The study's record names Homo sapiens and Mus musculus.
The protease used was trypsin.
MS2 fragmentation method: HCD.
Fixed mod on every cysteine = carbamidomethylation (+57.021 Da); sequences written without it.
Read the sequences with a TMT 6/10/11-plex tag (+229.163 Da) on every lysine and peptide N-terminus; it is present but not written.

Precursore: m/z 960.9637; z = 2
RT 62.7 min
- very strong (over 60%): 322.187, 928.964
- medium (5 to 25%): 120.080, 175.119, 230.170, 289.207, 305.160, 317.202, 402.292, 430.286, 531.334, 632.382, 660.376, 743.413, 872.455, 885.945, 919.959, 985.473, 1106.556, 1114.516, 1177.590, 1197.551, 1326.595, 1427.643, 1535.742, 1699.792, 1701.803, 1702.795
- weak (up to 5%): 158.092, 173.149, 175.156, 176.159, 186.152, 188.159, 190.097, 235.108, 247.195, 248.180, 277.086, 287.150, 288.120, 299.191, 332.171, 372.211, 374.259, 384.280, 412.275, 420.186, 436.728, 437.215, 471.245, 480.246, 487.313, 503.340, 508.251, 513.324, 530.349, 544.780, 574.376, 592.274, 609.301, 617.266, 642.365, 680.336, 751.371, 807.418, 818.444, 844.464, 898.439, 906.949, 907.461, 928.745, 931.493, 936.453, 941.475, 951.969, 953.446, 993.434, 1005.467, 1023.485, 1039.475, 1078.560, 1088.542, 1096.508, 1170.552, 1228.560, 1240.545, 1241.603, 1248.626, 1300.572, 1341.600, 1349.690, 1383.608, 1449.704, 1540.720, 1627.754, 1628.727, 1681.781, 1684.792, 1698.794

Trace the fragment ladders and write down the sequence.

Neutral precursor mass: 1919.913 Da, from m/z 960.9637 at charge 2+.

y series from the C-terminal end, starting value H2O + H+ (19.018):
y1 175.119: +156.101 = R
y2 322.187: +147.068 = F
y3 437.215: +115.028 = D
y4 508.251: +71.036 = A
y5 609.301: +101.050 = T
y6 680.336: +71.035 = A
y7 751.371: +71.035 = A
y8 898.439: +147.068 = F
y9 985.473: +87.034 = S
y10 1114.516: +129.043 = E
The whole peptide (MH+) lies 806.40 above the last y ion, matching an unassigned stretch

Reading the b ions from the N-terminus, with a proton (1.007) as the start:
b1 317.202: +316.195 = S with the terminal +229.16
b2 430.286: +113.084 = L/I
b3 531.334: +101.048 = T
b4 660.376: +129.042 = E
b5 807.418: +147.042 = M(+15.99)
b6 936.453: +129.035 = E
b7 1023.485: +87.032 = S
b8 1170.552: +147.067 = F

The matched sequence, SITEM[Oxidation]ESFAATADFR, has a theoretical mass of 1919.914 Da. These steps cannot tell L from I.

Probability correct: 99%
Assigned peaks:
y1: 175.119
y2: 322.187
y3: 437.215
y4: 508.251
y5: 609.301
y6: 680.336
y7: 751.371
y8: 898.439
y9: 985.473
y10: 1114.516
b1: 317.202
b2: 430.286
b3: 531.334
b4: 660.376
b5: 807.418
b6: 936.453
b7: 1023.485
b8: 1170.552
y1-NH3: 158.092
y2-NH3: 305.160
y3-NH3: 420.186
y5-NH3: 592.274
y10-H2O: 1096.508
y11-CH4SO: 1197.551
y12-CH4SO: 1326.595
y13-CH4SO: 1427.643
y14-CH4SO: 1540.720
b2-H2O: 412.275
b3-H2O: 513.324
b4-H2O: 642.365
b5-CH4SO: 743.413
b6-CH4SO: 872.455
b7-H2O: 1005.467
b8-CH4SO: 1106.556
b9-CH4SO: 1177.590
b10-CH4SO: 1248.626
b13-CH4SO: 1535.742
a1: 289.207
a2: 402.292
a3: 503.340
a4: 632.382
p-CH4SO++: 928.964
int(SF): 235.108
int(EM[Oxidation]): 277.086
int(TAD): 288.120
immonium F: 120.080
whole tag: 230.170